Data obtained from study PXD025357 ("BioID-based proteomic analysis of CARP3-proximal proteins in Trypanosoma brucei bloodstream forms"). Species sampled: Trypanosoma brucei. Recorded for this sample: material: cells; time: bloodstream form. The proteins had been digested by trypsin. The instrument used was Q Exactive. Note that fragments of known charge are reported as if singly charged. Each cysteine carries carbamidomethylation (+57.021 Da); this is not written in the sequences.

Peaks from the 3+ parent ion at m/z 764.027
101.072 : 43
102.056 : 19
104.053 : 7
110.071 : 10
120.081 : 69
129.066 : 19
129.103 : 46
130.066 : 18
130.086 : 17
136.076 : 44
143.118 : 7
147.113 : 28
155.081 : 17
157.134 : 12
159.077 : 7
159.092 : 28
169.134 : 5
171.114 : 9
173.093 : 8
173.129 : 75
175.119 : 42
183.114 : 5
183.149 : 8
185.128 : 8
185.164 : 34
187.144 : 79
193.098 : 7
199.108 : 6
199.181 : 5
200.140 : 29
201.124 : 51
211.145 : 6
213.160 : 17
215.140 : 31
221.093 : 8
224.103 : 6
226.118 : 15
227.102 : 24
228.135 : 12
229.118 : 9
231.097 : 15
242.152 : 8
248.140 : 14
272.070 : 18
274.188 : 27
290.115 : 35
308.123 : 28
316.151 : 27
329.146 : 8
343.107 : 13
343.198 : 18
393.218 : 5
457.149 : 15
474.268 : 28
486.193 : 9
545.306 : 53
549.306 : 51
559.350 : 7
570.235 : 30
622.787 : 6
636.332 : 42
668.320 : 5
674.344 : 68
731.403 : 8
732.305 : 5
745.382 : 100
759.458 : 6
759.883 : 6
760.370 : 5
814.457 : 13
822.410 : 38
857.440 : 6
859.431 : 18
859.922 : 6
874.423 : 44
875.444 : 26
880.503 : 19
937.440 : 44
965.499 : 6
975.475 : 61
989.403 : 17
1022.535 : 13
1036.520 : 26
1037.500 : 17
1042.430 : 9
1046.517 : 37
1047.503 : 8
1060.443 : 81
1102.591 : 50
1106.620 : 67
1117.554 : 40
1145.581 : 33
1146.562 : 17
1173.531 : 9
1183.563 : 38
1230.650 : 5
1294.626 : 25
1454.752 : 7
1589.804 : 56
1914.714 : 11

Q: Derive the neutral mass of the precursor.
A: 2289.059 Da, calculated as (m/z − 1.00728) × 3.

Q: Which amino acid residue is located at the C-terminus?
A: The residue is arginine (R).

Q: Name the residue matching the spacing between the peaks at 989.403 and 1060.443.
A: Observed 71.040, residue mass 71.037, matched to alanine (A).

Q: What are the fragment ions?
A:
101.072 Q immonium
102.056 E immonium
175.119 y1
274.188 y2
329.146 internal EQA
474.268 y4
545.306 y5
674.344 y6
732.305 b7
745.382 y7
874.423 y8
975.475 y9
989.403 b9
1042.430 b10-H2O
1046.517 y10
1060.443 b10
1117.554 y11
1173.531 b11
1230.650 y12

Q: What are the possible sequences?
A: SGTEEEVEQALAATEAEAAEVR - 0.99

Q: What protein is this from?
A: RNA-binding protein, putative (Tb11.01.5690, Q382C7), residues 473 to 494.

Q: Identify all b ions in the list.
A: b7, b9, b10 and b11.

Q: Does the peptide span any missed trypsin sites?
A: The peptide contains none.